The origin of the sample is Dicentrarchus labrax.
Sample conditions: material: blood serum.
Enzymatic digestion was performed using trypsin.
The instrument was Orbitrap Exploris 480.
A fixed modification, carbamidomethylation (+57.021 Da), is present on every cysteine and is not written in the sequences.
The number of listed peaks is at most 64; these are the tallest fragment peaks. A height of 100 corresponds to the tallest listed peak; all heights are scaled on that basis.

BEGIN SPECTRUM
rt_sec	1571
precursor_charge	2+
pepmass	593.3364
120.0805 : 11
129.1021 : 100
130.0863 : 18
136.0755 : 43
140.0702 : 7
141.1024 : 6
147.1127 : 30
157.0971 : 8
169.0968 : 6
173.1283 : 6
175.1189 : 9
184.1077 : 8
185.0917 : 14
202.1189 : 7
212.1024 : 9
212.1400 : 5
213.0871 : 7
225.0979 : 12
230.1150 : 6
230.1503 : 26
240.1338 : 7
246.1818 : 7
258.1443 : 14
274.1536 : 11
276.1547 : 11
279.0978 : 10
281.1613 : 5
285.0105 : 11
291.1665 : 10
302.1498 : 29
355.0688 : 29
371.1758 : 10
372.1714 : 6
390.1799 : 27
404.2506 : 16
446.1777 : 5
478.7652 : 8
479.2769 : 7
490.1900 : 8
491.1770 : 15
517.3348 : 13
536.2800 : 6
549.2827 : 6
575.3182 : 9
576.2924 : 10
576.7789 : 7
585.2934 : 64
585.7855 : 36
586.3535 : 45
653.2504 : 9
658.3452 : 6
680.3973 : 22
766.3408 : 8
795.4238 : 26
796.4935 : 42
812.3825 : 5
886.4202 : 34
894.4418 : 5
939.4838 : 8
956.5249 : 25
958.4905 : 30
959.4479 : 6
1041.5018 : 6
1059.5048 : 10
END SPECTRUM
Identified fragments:
m/z 129.1021: y1-H2O
m/z 130.0863: y1-NH3
m/z 147.1127: y1
m/z 212.1400: b2-H2O
m/z 230.1503: b2
m/z 291.1665: y3
m/z 371.1758: int(CPI)
m/z 372.1714: b3-H2O
m/z 390.1799: b3
m/z 478.7652: y9++
m/z 586.3535: y6
m/z 796.4935: y8
m/z 956.5249: y9
Interpretation: TKCPIPVVSGK
Estimated probability: 0.99
Mods: only the fixed ones
Formula: C52H92N14O15S
Mass error: -0.4 ppm
Explained intensity: 34%
Backbone bonds with an ion: 5 of 10
Source protein: Fibrinogen beta chain (fgb, A0A8C4DSN1)
Location: 232-242